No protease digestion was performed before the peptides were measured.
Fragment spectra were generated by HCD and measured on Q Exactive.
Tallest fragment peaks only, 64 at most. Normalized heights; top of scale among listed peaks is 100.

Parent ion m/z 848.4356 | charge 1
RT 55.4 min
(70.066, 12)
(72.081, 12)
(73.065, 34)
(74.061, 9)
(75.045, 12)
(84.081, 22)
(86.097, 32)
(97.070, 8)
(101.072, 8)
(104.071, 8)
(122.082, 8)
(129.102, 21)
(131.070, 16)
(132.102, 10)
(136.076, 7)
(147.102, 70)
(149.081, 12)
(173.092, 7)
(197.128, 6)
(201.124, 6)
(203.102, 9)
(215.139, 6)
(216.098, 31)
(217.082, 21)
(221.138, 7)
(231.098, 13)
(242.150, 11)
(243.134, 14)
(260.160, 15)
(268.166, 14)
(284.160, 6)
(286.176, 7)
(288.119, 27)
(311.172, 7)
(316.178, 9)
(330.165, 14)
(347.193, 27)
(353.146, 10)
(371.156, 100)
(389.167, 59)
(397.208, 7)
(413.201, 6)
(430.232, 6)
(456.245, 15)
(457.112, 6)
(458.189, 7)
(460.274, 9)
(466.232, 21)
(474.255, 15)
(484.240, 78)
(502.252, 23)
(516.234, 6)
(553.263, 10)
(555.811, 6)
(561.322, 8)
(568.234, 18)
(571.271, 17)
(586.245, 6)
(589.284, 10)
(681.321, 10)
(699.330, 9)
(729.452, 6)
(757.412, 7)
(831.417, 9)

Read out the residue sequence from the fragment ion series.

With m/z 848.4356 and charge 1+, the precursor has a neutral mass of 847.428 Da.

Reading from the C-terminal end, the y series starts at water plus a proton (19.018):
y1 132.102: +113.084 = L/I
y2 260.160: +128.058 = Q
y3 347.193: +87.033 = S
y4 460.274: +113.081 = L/I
y5 561.322: +101.048 = T
Taking the last y ion from MH+ leaves 287.11 = a mass that would fit T + W

b series | from N-terminus | start H+ (1.007):
b2 217.082: +216.075 = a mass that would fit C + L/I, or D + T, or E + S
b3 288.119: +71.037 = A
b4 389.167: +101.048 = T
b5 502.252: +113.085 = L/I
b6 589.284: +87.032 = S
Subtract the last b ion from the whole peptide (MH+, less water): 241.14 = a mass that would fit L/I + Q

Together the steps give (216.075 Da)ATLSQL, with each open stretch written as its mass. I and L are not distinguished.

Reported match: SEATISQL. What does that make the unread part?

216.075: SE, 216.075 by calculation
Whole peptide: calculated 847.429 Da, measured 847.428.

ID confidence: 85%
Alternatives: ADTTLSQI [15%]
Peak assignments, assuming the first:
132.102  y1
260.160  y2
347.193  y3
460.274  y4
561.322  y5
217.082  b2
288.119  b3
389.167  b4
502.252  b5
589.284  b6
242.150  y2-H2O
371.156  b4-H2O
484.240  b5-H2O
571.271  b6-H2O
699.330  b7-H2O
474.255  a5
831.417  p-NH3
173.092  int. AT
197.128  int. TI-H2O
201.124  int. IS
215.139  int. TI
216.098  int. SQ
268.166  int. ATI-H2O
286.176  int. ATI
430.232  int. TISQ
74.061  T immonium
86.097  L/I immonium
101.072  Q immonium